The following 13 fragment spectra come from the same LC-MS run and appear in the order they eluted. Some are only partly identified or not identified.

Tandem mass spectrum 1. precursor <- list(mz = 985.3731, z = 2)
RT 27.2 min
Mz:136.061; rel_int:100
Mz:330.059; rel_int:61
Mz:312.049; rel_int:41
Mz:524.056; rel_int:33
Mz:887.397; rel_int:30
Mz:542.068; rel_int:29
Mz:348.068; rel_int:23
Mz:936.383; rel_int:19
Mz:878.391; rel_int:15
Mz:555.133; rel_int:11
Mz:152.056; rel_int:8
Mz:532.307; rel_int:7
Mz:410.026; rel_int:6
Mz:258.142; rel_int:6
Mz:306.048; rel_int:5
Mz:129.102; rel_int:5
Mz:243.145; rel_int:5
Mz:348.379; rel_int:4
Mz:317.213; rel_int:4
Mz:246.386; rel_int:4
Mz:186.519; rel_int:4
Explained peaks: 532.307 -> y5; 243.145 -> b2 +KN; 129.102 -> y1-H2O; 258.142 -> y2-NH3; 887.397 -> y8-H2O; 936.383 -> precursor-H3PO4²⁺
Proposed sequence: KNS(+79.97)STDQGS(+79.97)DEEGSLQK (very low) / KNSS(+79.97)TDQGS(+79.97)DEEGSLQK (very low) / KNS(+79.97)S(+79.97)TDQGSDEEGSLQK (very low) / KNSST(+79.97)DQGS(+79.97)DEEGSLQK (very low)
The fragments leave the site open.

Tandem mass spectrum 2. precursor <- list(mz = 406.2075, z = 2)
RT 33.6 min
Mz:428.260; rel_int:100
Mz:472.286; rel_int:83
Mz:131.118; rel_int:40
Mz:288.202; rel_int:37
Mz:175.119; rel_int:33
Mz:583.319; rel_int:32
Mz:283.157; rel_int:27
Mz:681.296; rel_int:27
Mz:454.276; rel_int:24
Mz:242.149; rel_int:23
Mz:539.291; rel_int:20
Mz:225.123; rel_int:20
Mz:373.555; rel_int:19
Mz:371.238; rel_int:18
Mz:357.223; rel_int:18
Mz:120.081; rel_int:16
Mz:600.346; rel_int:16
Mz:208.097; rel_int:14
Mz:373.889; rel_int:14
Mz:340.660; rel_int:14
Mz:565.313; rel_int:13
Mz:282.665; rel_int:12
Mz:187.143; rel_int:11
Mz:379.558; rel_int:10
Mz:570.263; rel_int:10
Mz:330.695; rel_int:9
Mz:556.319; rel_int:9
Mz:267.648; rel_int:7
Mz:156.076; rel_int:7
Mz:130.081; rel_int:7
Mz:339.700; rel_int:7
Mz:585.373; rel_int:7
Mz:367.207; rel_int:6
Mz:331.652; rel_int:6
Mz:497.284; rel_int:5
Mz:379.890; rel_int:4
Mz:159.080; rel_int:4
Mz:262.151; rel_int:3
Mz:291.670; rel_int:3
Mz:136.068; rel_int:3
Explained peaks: 175.119 -> y1 +R; 288.202 -> y2 +L; 570.263 -> y4 +TT(+79.97); 242.149 -> b3 +ALG; 371.238 -> y3-H3PO4; 472.286 -> y4-H3PO4; 357.223 -> precursor-H3PO4²⁺
Proposed sequence: ALGTT(+79.97)LR (medium) / ALGT(+79.97)TLR (very low) / ALGT(+79.97)TIR (very low)

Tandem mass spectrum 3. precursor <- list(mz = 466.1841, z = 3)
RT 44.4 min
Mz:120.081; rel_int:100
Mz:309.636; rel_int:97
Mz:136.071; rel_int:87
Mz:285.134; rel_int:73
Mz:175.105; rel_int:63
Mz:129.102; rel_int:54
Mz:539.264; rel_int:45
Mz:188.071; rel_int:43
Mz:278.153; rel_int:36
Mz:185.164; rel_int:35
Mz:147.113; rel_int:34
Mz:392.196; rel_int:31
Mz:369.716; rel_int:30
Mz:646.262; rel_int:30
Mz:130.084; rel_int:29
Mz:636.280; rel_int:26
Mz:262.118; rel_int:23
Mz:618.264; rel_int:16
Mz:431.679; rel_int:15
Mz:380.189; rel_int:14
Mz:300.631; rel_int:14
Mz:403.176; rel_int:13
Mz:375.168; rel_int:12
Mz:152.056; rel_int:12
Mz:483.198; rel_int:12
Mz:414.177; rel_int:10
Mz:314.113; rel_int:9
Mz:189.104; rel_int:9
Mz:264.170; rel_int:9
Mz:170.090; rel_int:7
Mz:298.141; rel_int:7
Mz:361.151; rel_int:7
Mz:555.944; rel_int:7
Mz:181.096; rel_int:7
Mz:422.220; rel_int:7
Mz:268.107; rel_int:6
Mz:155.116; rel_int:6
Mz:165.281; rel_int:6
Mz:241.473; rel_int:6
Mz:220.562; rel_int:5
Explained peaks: 147.113 -> y1 +K; 278.153 -> y2 +M; 392.196 -> y3 +N; 539.264 -> y4 +F; 285.134 -> b2 +FH; 414.177 -> b3 +E; 129.102 -> y1-H2O; 130.084 -> y1-NH3; 375.168 -> y3-NH3; 636.280 -> y5-NH3; 483.198 -> b4-H3PO4; 646.262 -> b5-H3PO4; 262.118 -> int. NF; 120.081 -> imm F
Proposed sequence: FHES(+79.97)YNFNMK (high)
Bond coverage: 6 of 9

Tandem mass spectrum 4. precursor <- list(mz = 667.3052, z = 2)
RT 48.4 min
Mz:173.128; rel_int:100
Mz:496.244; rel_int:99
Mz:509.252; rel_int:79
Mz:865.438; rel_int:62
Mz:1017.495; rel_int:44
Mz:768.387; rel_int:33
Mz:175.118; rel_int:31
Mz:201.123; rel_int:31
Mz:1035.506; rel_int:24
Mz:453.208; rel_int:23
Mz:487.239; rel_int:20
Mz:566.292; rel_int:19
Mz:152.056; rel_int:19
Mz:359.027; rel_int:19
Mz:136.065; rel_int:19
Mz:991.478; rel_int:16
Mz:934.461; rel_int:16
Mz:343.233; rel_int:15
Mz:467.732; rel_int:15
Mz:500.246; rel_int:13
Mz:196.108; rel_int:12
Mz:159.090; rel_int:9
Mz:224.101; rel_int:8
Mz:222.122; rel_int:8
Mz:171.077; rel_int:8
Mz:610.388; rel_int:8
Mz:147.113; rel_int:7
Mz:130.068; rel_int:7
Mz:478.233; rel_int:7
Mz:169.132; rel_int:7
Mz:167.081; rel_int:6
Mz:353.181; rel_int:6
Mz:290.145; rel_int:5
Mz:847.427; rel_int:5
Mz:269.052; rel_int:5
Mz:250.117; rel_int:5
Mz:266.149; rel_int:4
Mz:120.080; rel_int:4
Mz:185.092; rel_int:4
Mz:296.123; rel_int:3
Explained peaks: 175.118 -> y1 +R; 290.145 -> y2 +D; 453.208 -> y3 +Y; 566.292 -> y4 +L; 768.387 -> y6 +TT; 865.438 -> y7 +P; 201.123 -> b2 +SI; 847.427 -> y7-H2O; 934.461 -> y8-H3PO4; 467.732 -> y8-H3PO4²⁺; 1035.506 -> y9-H3PO4; 173.128 -> a2; 269.052 -> int. TS(+79.97)
Proposed sequence: SITS(+79.97)PTTLYDR (high)
Bond coverage: 7 of 10

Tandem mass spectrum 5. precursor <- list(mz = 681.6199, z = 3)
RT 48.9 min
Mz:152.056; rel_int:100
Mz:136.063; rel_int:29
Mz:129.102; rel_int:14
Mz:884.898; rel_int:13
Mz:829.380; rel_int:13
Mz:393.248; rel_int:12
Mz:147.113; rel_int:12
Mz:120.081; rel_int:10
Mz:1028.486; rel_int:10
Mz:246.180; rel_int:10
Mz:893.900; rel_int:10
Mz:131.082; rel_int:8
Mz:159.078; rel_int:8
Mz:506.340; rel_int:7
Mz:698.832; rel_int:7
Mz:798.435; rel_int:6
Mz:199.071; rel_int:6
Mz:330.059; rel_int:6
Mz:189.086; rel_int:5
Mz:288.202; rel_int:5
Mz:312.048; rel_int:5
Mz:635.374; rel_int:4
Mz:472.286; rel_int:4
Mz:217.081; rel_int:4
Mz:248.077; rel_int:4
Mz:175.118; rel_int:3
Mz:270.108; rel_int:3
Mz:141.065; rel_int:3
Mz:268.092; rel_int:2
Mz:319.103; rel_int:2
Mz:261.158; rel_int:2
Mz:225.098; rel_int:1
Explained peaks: 147.113 -> y1 +K; 246.180 -> y2 +V; 393.248 -> y3 +F; 506.340 -> y4 +I; 635.374 -> y5 +E; 798.435 -> y6 +Y; 1028.486 -> y8 +DD; 159.078 -> b2 +AS; 129.102 -> y1-H2O; 698.832 -> y11-H2O²⁺; 829.380 -> y14-H3PO4²⁺; 893.900 -> y15-H3PO4²⁺; 141.065 -> b2-H2O; 270.108 -> b3-H2O; 131.082 -> a2; 120.081 -> imm F
Proposed sequence: ASESS(+79.97)SEEKDDYEIFVK (very low) / ASES(+79.97)SSEEKDDYEIFVK (very low) / ASESSS(+79.97)EEKDDYEIFVK (very low)
The fragments leave the site open.

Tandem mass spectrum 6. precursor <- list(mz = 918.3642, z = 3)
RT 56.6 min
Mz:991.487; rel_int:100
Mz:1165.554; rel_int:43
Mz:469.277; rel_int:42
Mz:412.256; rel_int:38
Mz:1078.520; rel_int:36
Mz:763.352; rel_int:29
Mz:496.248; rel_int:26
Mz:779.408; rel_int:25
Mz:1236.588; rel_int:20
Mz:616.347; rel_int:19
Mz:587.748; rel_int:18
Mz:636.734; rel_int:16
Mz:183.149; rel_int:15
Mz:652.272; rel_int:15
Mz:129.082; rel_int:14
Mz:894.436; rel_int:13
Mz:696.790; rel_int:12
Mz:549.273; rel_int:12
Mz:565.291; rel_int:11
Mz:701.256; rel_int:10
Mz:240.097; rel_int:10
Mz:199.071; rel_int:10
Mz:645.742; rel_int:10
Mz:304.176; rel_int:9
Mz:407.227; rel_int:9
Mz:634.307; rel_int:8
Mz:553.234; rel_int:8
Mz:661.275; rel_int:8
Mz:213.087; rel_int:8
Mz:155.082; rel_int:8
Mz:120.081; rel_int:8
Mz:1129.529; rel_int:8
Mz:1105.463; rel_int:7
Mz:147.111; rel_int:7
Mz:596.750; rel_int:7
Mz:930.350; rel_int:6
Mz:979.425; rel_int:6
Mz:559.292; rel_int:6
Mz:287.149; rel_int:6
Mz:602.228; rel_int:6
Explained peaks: 147.111 -> y1 +K; 412.256 -> y4 +PPA; 469.277 -> y5 +G; 616.347 -> y6 +F; 779.408 -> y7 +Y; 894.436 -> y8 +D; 991.487 -> y9 +P; 496.248 -> y9²⁺; 1078.520 -> y10 +S; 1165.554 -> y11 +S; 1236.588 -> y12 +A; 304.176 -> b2 +FR; 565.291 -> b4 +FN; 287.149 -> b2-NH3; 634.307 -> b5-H3PO4; 763.352 -> b6-H3PO4; 930.350 -> b7-H2O; 979.425 -> b8-H3PO4; 602.228 -> b10-H3PO4²⁺; 645.742 -> b11-H3PO4²⁺; 155.082 -> int. GP; 213.087 -> int. PD; 120.081 -> imm F
Proposed sequence: FRFNS(+79.97)ESES(+79.97)GSEASSPDYFGPPAK (medium) / FRFNS(+79.97)ES(+79.97)ESGSEASSPDYFGPPAK (very low) / FRFNS(+79.97)ESESGS(+79.97)EASSPDYFGPPAK (very low)
The fragments leave the site open.

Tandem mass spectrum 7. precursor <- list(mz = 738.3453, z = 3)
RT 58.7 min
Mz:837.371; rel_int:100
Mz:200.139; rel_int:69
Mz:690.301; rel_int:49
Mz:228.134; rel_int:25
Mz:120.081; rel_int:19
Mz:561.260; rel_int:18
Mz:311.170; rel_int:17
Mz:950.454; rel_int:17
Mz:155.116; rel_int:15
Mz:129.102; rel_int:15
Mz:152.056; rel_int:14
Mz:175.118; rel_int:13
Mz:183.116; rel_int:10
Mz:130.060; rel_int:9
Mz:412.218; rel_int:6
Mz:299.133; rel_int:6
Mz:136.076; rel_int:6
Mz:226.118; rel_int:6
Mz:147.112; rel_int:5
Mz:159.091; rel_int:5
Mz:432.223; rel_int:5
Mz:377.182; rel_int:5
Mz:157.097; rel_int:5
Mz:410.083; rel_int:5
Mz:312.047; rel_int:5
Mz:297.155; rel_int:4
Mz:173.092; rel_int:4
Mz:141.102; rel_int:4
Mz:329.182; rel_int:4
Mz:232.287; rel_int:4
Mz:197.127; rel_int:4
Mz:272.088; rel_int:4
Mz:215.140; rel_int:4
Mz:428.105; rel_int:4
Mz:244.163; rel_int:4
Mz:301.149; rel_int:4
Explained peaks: 175.118 -> y1 +R; 432.223 -> y3 +QE; 561.260 -> y4 +E; 690.301 -> y5 +E; 837.371 -> y6 +F; 950.454 -> y7 +L; 228.134 -> b2 +NI; 329.182 -> b3 +T; 311.170 -> b3-H2O; 200.139 -> a2; 173.092 -> int. TA; 197.127 -> int. IT-H2O; 215.140 -> int. IT; 301.149 -> int. TAQ; 120.081 -> imm F
Proposed sequence: NITAQVS(+79.97)IQNNLFEEQER (fairly high)
Bond coverage: 8 of 17

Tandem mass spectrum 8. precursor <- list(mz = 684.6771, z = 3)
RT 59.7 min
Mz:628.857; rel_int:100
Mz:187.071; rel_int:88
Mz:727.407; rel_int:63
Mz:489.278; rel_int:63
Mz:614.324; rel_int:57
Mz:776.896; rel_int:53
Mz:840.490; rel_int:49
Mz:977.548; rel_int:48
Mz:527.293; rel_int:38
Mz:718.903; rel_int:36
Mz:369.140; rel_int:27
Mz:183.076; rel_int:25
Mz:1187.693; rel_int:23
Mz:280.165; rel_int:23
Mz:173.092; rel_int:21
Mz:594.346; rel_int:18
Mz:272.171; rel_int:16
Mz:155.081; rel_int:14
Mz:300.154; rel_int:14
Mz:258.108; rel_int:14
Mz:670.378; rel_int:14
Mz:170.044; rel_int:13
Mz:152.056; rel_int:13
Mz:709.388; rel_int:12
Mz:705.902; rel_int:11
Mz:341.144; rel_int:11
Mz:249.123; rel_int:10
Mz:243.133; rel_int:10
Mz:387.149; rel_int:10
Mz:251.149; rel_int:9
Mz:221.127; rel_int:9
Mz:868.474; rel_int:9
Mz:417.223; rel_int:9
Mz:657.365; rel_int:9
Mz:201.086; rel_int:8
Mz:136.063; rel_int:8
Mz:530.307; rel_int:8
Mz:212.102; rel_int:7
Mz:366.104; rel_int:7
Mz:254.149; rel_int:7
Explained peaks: 272.171 -> y2 +PR; 527.293 -> y5 +PGT; 614.324 -> y6 +S; 727.407 -> y7 +L; 840.490 -> y8 +L; 977.548 -> y9 +H; 489.278 -> y9²⁺; 1187.693 -> y11 +PL; 594.346 -> y11²⁺; 776.896 -> y14²⁺ +PTS(+79.97); 201.086 -> b2 +EA; 258.108 -> b3 +G; 387.149 -> b4 +E; 628.857 -> y12-H3PO4²⁺; 183.076 -> b2-H2O; 369.140 -> b4-H2O; 173.092 -> a2; 155.081 -> int. PG; 187.071 -> int. GE; 243.133 -> int. EL; 251.149 -> int. LH; 300.154 -> int. GEL; 366.104 -> int. PTS(+79.97)
Proposed sequence: EAGELPTS(+79.97)PLHLLSPGTPR (high)
Bond coverage: 11 of 18

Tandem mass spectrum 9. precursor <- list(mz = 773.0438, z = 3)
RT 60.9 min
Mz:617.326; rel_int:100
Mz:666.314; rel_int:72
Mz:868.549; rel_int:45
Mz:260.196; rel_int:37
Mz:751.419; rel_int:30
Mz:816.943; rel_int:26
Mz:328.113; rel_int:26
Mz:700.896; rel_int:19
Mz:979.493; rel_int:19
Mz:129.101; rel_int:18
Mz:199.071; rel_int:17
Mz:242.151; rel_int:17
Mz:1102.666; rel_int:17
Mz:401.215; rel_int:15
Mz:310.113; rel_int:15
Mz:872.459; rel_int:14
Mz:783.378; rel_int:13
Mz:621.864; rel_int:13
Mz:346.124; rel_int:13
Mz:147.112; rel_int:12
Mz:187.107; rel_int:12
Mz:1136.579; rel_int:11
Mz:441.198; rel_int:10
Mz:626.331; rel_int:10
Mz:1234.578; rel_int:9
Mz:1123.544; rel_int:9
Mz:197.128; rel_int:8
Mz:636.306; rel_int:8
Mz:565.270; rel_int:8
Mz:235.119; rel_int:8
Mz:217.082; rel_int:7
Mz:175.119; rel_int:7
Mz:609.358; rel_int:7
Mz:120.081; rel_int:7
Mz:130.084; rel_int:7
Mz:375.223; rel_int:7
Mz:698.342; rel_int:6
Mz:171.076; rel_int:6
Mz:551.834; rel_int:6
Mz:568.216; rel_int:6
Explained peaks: 147.112 -> y1 +K; 260.196 -> y2 +L; 375.223 -> y3 +D; 868.549 -> y8; 1102.666 -> y10 +PH; 551.834 -> y10²⁺; 217.082 -> b2 +ES; 346.124 -> b3 +E; 129.101 -> y1-H2O; 130.084 -> y1-NH3; 626.331 -> y11-H2O²⁺; 621.864 -> y12-H3PO4²⁺; 700.896 -> y14-H3PO4²⁺; 751.419 -> y15-H3PO4²⁺; 816.943 -> y16-H3PO4²⁺; 199.071 -> b2-H2O; 328.113 -> b3-H2O; 441.198 -> b4-H2O; 235.119 -> int. PH; 242.151 -> int. LQ; 609.358 -> int. PGLLLD
Proposed sequence: ESELQMTSAAS(+79.97)PHPGLLLDLK (fairly high)
Bond coverage: 7 of 20

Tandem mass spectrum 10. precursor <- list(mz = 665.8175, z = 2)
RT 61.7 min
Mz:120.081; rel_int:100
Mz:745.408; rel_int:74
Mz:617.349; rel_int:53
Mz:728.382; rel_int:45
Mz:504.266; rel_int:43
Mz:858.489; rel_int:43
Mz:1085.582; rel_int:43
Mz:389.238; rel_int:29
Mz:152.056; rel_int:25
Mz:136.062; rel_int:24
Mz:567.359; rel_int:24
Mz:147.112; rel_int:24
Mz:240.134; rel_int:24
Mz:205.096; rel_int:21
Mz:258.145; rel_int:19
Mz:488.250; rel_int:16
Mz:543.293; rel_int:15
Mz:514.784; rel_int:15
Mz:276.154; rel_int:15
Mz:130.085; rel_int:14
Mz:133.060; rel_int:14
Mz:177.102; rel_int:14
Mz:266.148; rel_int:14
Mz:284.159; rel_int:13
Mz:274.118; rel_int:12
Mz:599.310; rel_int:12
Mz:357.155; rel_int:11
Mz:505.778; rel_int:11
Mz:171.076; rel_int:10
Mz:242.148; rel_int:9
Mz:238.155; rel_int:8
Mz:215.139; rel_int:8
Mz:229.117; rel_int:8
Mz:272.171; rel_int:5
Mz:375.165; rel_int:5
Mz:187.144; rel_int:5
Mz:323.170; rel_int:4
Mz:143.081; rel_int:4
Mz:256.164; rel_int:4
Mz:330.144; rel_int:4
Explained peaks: 147.112 -> y1 +K; 276.154 -> y2 +E; 389.238 -> y3 +L; 504.266 -> y4 +D; 617.349 -> y5 +L; 745.408 -> y6 +Q; 858.489 -> y7 +L; 205.096 -> b2 +FG; 130.085 -> y1-NH3; 258.145 -> y2-H2O; 728.382 -> y6-NH3; 514.784 -> y9-H3PO4²⁺; 1085.582 -> y10-H3PO4; 543.293 -> y10-H3PO4²⁺; 274.118 -> b3-H3PO4; 375.165 -> b4-H3PO4; 488.250 -> b5-H3PO4; 177.102 -> a2; 187.144 -> int. TL-CO; 215.139 -> int. TL; 229.117 -> int. LD; 242.148 -> int. LQ; 120.081 -> imm F
Proposed sequence: FGS(+79.97)TLQLDLEK (fairly high) / FGST(+79.97)LQLDLEK (very low)
The fragments leave the site open.
Bond coverage: 8 of 10

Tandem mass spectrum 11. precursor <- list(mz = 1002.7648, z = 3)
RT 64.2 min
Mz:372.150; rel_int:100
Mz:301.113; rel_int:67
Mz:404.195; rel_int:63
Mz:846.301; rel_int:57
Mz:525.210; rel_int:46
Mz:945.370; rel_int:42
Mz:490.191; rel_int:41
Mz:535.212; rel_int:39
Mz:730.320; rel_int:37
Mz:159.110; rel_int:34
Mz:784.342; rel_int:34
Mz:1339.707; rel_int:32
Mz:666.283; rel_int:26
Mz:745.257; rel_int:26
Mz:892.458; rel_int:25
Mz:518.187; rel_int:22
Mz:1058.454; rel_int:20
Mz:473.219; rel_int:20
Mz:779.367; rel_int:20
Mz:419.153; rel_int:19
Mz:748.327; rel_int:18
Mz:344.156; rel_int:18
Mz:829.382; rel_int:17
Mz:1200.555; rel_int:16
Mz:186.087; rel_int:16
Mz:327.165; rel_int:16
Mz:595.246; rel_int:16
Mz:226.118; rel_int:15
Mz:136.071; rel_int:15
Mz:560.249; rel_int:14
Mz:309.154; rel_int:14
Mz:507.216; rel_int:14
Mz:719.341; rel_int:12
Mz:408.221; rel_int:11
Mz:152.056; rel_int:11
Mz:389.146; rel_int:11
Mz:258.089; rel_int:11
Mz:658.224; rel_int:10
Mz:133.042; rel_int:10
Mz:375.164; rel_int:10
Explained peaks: 404.195 -> y3 +PC(+57.02)K; 658.224 -> y5 +SS(+79.97); 745.257 -> y6 +S; 846.301 -> y7 +T; 945.370 -> y8 +V; 1058.454 -> y9 +L; 301.113 -> b3 +DAN; 372.150 -> b4 +A; 535.212 -> b5 +Y; 473.219 -> y4-H3PO4; 560.249 -> y5-H3PO4; 748.327 -> y7-H3PO4; 518.187 -> b5-NH3; 344.156 -> a4; 507.216 -> a5; 186.087 -> int. AN; 226.118 -> int. PQ; 258.089 -> int. PC(+57.02); 309.154 -> int. PQT-H2O; 327.165 -> int. PQT; 389.146 -> int. DIC(+57.02); 133.042 -> imm C(cam)
Proposed sequence: DANAYPQTVNEDIC(+57.02)VEELVTSSS(+79.97)PC(+57.02)K (fairly high)
Bond coverage: 9 of 25

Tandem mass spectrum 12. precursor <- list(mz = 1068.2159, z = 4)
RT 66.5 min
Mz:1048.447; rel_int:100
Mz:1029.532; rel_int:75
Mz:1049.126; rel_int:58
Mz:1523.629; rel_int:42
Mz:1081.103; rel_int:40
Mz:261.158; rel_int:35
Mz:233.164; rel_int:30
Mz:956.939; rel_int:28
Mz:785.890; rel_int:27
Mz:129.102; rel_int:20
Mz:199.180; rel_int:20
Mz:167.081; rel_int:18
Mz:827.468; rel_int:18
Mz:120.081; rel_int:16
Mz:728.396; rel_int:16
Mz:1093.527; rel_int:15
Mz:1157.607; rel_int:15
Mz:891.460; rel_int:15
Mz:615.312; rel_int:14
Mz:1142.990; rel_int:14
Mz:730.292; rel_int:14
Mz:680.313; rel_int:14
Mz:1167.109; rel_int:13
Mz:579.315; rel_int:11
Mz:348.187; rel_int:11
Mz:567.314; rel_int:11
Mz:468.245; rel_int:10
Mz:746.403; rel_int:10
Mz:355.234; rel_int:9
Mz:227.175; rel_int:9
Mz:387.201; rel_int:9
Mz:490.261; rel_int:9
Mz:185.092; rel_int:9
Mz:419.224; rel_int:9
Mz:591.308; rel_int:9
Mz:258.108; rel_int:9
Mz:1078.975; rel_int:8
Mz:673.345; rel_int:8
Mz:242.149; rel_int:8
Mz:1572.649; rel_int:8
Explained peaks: 348.187 -> y3 +SNK; 419.224 -> y4 +A; 490.261 -> y5 +A; 591.308 -> y6 +T; 1029.532 -> y10; 579.315 -> y11²⁺ +K; 673.345 -> y13²⁺ +GM; 956.939 -> y17²⁺; 1078.975 -> y19²⁺ +ED; 1081.103 -> y28³⁺; 261.158 -> b2 +FI; 746.403 -> b7; 129.102 -> y1-H2O; 1523.629 -> y27-H3PO4²⁺; 728.396 -> b7-H2O; 827.468 -> b8-H2O; 233.164 -> a2; 167.081 -> int. PS-H2O; 185.092 -> int. PS; 258.108 -> int. QE; 120.081 -> imm F
Proposed sequence: FIVTLDGVPSPPGYMS(+79.97)DQEEDMC(+57.02)FEGMKPVNQTAASNK (low) / FIVTLDGVPS(+79.97)PPGYMSDQEEDMC(+57.02)FEGMKPVNQTAASNK (low) / FIVT(+79.97)LDGVPSPPGYMSDQEEDMC(+57.02)FEGMKPVNQTAASNK (very low) / FIVTLDGVPSPPGY(+79.97)MSDQEEDMC(+57.02)FEGMKPVNQTAASNK (very low)
The fragments leave the site open.

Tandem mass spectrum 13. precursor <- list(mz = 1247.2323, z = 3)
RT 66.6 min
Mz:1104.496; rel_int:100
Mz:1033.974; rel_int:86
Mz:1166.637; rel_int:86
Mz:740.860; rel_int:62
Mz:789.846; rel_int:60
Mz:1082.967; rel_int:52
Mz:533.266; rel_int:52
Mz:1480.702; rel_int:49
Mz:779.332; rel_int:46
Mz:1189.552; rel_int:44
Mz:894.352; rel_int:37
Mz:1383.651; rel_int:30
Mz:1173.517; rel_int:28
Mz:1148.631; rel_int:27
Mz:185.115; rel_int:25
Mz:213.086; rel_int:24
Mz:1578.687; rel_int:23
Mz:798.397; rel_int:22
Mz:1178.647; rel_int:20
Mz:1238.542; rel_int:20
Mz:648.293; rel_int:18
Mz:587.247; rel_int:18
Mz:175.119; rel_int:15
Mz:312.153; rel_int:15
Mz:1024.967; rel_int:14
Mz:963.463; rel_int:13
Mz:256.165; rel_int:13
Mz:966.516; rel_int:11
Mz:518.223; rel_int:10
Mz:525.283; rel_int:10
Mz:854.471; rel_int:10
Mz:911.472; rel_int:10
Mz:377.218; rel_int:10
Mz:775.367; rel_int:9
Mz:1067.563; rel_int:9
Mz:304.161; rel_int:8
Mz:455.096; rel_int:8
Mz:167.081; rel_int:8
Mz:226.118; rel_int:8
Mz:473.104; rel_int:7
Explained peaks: 175.119 -> y1 +R; 304.161 -> y2 +E; 533.266 -> y4 +TQ; 648.293 -> y5 +D; 779.332 -> y6 +M; 894.352 -> y7 +D; 1104.496 -> y9 +PI; 1578.687 -> y13; 789.846 -> y13²⁺; 256.165 -> b3 +LAA; 966.516 -> b9; 1067.563 -> b10 +T; 1166.637 -> b11 +V; 1173.517 -> y10-H3PO4; 1383.651 -> y12-H3PO4; 1480.702 -> y13-H3PO4; 740.860 -> y13-H3PO4²⁺; 1082.967 -> y19-H3PO4²⁺; 1238.542 -> y22-H3PO4²⁺; 525.283 -> b10-H2O²⁺; 1148.631 -> b11-H2O; 213.086 -> int. PD; 226.118 -> int. PQ; 312.153 -> int. VPD
Proposed sequence: LAALKDEPQTVPDVPS(+79.97)FGESPPLS(+79.97)PIDMDTQER (low) / LAALKDEPQTVPDVPSFGES(+79.97)PPLS(+79.97)PIDMDTQER (low)
The fragments leave the site open.

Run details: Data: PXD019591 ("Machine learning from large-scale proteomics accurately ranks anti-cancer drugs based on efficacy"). The sample was prepared from Homo sapiens. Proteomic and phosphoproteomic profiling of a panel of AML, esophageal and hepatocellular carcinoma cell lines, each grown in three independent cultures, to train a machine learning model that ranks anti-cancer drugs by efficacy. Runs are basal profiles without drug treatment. Experimental condition: material: cancer cell line. The proteins were cleaved with trypsin. Instrument = Q Exactive Plus.